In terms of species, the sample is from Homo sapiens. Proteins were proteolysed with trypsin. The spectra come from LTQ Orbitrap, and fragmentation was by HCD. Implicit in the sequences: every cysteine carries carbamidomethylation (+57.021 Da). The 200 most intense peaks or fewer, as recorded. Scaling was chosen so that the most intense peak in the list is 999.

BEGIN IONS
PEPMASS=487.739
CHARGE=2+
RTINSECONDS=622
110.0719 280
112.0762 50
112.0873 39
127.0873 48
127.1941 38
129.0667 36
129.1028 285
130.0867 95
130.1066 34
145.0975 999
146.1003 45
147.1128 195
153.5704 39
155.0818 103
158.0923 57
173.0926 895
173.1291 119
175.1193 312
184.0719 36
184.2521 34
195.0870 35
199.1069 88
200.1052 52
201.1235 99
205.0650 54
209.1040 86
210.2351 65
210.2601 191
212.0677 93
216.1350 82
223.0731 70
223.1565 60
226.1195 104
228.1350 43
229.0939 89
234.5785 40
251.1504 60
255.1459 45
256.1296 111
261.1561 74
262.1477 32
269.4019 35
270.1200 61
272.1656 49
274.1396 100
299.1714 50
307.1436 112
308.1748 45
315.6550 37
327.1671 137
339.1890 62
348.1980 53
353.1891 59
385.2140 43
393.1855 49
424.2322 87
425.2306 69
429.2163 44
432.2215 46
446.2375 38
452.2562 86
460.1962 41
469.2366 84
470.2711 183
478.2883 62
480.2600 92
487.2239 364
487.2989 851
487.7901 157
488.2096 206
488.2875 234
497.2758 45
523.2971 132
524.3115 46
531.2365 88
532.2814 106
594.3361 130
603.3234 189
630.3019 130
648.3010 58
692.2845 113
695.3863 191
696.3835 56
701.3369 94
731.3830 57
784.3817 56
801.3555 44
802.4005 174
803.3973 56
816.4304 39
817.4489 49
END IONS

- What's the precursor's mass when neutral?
  The calculation (m/z − 1.00728) × 2 returns 973.463 Da.

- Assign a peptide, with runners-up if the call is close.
  TATAVAH[Oxidation]CK
Estimated probability: 90%
Lower-ranked matches: -

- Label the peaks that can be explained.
  110.0719 (H immonium), 129.1028 (y1-H2O), 130.0867 (y1-NH3), 130.1066 (y1-H2O 13C), 145.0975 (a2), 146.1003 (a2 13C), 147.1128 (y1), 155.0818 (b2-H2O), 173.0926 (b2), 256.1296 (b3-H2O), 274.1396 (b3), 307.1436 (y2), 315.6550 (y5++), 327.1671 (b4-H2O), 393.1855 (y7-NH3++), 460.1962 (y3), 497.2758 (b6-H2O), 531.2365 (y4), 630.3019 (y5), 701.3369 (y6), 784.3817 (y7-H2O)

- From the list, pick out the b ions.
  b2 and b3.